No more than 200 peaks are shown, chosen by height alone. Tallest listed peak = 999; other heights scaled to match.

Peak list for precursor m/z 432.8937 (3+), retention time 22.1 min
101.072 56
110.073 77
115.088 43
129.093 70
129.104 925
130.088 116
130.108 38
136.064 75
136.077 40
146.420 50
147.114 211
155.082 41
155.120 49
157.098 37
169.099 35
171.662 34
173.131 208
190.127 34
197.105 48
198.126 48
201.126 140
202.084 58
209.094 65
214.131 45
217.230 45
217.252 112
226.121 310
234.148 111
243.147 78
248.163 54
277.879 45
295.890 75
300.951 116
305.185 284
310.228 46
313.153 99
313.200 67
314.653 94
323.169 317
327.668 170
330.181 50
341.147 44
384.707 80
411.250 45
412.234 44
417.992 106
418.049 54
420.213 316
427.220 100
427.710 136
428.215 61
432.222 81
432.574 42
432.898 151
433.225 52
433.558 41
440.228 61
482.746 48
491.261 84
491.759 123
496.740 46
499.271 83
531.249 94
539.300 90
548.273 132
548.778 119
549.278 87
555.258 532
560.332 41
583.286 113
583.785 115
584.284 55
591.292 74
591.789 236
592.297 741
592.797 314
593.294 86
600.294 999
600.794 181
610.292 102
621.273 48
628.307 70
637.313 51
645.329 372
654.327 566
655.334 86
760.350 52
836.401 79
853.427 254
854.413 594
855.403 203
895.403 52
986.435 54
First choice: LSNKPEQ(+0.98)GHASK, probable
Elemental formula: C54H89N17O20; Mass error: +9.5 ppm; Matched intensity: 39%; Backbone bonds with an ion: 9 of 11; Neutral mass: 1295.659 Da; Order not shown by the fragments: P5-E6, G8-H9
What each peak is: 110.07 Imm-H, 129.10 y(1)-18, 130.09 y(1)-17, 130.11 y(1)-18 M+1, 147.11 y(1), 173.13 a(2), 201.13 b(2), 234.15 y(2), 305.19 y(3), 330.18 int(SNK), 427.22 precursor-17(3+), 427.71 y(8)(2+), 428.22 y(8)(2+) M+1, 432.90 precursor(3+), 482.75 y(9)-18(2+), 491.76 y(9)(2+), 499.27 y(5), 583.29 y(11)-18(2+), 583.79 y(11)-17(2+), 584.28 y(11)-17(2+) M+1, 592.30 y(11)(2+), 592.80 y(11)(2+) M+1, 593.29 y(11)(2+) M+2, 621.27 int(PEQ(+0.98)GHA), 628.31 y(6), 836.40 y(8)-18, 854.41 y(8)

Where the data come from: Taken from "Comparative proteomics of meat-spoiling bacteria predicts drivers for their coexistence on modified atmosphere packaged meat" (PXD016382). Conditions of this sample: material: bacterial cells; medium: meat simulation medium; time: exponential growth phase. The protease used was trypsin. Measured on Q Exactive HF-X (HCD).